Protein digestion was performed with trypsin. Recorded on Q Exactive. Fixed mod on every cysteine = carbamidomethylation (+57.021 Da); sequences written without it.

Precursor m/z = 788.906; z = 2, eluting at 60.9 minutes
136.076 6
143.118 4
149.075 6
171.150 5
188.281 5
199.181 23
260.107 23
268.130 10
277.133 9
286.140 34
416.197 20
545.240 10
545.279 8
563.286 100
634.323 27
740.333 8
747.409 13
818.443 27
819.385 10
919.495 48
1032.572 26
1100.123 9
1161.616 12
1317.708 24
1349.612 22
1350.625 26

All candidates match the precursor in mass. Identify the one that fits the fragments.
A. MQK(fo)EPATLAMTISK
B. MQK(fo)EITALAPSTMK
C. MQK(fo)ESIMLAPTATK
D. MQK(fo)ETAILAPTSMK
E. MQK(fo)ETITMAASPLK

Answer B: MQK(fo)EITALAPSTMK. Matched b and y ion counts: 6 for A, 11 for B, 6 for C, 9 for D and 7 for E.

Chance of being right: 90%
Identified fragments: 260.107: b2, 268.130: int(K(fo)E-18), 286.140: int(K(fo)E), 416.197: b3, 545.240: b4, 545.279: y5-18, 563.286: y5, 634.323: y6, 747.409: y7, 818.443: y8, 919.495: y9, 1032.572: y10, 1161.616: y11, 1317.708: y12